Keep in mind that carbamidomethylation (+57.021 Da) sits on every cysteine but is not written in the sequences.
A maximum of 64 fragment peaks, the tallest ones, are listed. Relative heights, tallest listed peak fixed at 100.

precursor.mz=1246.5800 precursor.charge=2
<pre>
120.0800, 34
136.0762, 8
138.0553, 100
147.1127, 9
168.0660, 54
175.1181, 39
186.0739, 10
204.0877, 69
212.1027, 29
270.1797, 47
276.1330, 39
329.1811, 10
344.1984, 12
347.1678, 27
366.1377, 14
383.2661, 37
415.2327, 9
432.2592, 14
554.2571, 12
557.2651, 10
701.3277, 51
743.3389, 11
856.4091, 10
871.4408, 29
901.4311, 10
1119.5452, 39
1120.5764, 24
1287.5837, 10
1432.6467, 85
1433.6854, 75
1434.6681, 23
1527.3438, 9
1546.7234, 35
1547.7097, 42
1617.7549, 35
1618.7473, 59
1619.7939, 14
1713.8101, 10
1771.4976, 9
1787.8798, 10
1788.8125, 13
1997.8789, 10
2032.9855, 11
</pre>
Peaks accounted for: 120.0800 imm F, 136.0762 imm Y, 175.1181 y1, 276.1330 b3, 347.1678 b4, 554.2571 y4, 557.2651 b6-H2O, 701.3277 y5, 743.3389 b8-H2O, 856.4091 b9-H2O, 901.4311 y7, 1119.5452 y9, 1432.6467 y12, 1547.7097 y13, 1618.7473 y14, 1713.8101 y15-H2O, 1788.8125 y16
Best hit: AGFALDEGLAN[Deamidated]PTDAFTVFYSER
Posterior probability: 80%
Next best: AGFALDEGLANPTDAFTVFYSER via the M+1 peak [10%]
Deamidation and a 13C precursor both add about 1 Da.
Measured neutral mass: 2491.145 Da

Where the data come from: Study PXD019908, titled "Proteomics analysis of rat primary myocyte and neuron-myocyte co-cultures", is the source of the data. Derived from Rattus norvegicus. The enzyme used for digestion was trypsin. Tandem mass spectra were obtained on Q Exactive.